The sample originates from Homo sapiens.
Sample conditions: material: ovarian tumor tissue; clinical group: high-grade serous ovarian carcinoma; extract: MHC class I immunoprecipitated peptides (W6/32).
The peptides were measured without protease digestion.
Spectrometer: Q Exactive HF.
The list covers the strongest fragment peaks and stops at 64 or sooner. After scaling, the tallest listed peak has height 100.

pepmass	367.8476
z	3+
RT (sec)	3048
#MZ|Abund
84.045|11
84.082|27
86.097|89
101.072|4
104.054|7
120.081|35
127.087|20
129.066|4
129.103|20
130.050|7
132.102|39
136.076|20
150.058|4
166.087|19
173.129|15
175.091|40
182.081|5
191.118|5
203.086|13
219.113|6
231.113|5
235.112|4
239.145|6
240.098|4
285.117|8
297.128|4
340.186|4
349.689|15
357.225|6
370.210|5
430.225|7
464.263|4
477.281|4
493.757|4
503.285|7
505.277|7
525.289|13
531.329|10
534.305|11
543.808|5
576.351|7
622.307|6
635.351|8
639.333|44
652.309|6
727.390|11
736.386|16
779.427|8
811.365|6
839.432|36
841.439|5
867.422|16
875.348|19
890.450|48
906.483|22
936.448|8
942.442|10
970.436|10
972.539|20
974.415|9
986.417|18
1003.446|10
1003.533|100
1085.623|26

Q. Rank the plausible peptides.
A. RPRDNPMCL
Probability: 99%

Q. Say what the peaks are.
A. y1 = 132.102, y2 = 235.112, b4 = 525.289, b5 = 639.333, b6 = 736.386, b7 = 867.422, b8 = 970.436, b5-NH3 = 622.307, a7 = 839.432, a8 = 942.442, immonium L/I = 86.097, immonium M = 104.054

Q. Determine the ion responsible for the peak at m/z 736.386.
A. m/z 736.386 corresponds to b6, i.e. the first 6 residues (RPRDNP), charge 1+.

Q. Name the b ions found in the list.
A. b4, b5, b6, b7 and b8.

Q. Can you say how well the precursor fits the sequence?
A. Using the theoretical m/z of 367.8479, one obtains an error of -0.9 ppm.